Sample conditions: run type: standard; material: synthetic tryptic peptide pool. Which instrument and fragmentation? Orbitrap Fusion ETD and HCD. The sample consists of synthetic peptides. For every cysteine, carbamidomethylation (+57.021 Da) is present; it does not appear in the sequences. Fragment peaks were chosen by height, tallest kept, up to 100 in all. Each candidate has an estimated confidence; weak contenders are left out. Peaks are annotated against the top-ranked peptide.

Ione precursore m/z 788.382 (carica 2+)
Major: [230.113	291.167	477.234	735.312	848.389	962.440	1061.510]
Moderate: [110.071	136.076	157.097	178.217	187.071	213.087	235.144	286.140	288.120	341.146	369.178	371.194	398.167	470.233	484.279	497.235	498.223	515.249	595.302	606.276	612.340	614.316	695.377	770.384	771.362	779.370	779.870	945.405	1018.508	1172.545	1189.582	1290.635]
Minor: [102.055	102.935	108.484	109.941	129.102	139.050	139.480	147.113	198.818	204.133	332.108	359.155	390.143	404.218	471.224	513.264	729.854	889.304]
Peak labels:
- imm(E), 102.055
- a(2), 129.102
- y(1), 147.113
- b(2), 157.097
- int GE, 187.071
- y(2), 204.133
- int TQ, 230.113
- b(3), 286.140
- int GET, 288.120
- y(3), 291.167
- y(7)-H2O^2+, 359.155
- b(4)-H2O, 369.178
- y(5), 477.234
- b(5)-H2O, 497.235
- b(5)-NH3, 498.223
- b(5), 515.249
- y(11)^2+, 595.302
- y(6), 606.276
- b(6), 614.316
- y(14)-H2O^2+, 729.854
- y(7), 735.312
- prec-H2O^2+, 779.370
- prec-NH3^2+, 779.870
- y(8), 848.389
- y(9)-NH3, 945.405
- y(9), 962.440
- y(10), 1061.510
- y(11)-NH3, 1172.545
- y(11), 1189.582
- y(12), 1290.635
Best hit: VGETQVNLEEGESGK
How sure: firm
Could also be: n/a
Formula: C64H106N18O28 | Theoretical neutral mass: 1574.7424 Da | Explained intensity: 75% | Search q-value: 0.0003 | Measured neutral mass: 1574.749 Da | Peptide ends: one end was not made by the enzyme | Order taken from the database: V1-G2, G11-E12